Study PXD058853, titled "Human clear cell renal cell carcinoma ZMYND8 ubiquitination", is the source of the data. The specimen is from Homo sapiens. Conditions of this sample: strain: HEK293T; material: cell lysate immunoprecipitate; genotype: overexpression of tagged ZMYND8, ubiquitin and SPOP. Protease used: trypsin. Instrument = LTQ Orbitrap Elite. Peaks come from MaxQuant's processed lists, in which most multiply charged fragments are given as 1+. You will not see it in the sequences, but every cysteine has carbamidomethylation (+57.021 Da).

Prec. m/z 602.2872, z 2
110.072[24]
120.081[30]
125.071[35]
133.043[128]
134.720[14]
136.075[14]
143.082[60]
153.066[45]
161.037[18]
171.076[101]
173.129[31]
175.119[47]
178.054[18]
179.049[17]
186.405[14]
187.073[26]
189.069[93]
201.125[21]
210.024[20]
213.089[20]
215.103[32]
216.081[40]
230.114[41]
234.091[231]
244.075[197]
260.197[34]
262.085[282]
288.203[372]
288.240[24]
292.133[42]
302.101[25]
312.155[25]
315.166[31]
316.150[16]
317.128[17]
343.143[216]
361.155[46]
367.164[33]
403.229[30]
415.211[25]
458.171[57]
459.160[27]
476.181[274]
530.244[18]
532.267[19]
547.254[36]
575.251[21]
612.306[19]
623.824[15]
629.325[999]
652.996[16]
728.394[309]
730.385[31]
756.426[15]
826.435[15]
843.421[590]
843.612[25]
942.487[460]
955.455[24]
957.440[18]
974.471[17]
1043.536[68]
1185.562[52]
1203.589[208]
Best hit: CTVDVPEDLR (prob. 99%)
Modifications: only the fixed ones
Explained intensity: 77%
Cleavages seen: 9 of 9
Protein match: RNA-binding protein FXR1 (FXR1, P51114)
Organism: Homo sapiens
Precursor neutral mass: 1202.560 Da
Order taken from the database: none
Matched peaks: 175.119 [y1]; 288.203 [y2]; 403.229 [y3]; 532.267 [y4]; 629.325 [y5]; 315.166 [y5 2+]; 728.394 [y6]; 843.421 [y7]; 942.487 [y8]; 1043.536 [y9]; 262.085 [b2]; 361.155 [b3]; 476.181 [b4]; 575.251 [b5]; 244.075 [b2-H2O]; 343.143 [b3-H2O]; 458.171 [b4-H2O]; 133.043 [a1]; 234.091 [a2]; 547.254 [a5]; 173.129 [int TV-CO]; 201.125 [int TV]; 215.103 [int VD]; 312.155 [int DVP]; 316.150 [int TVD]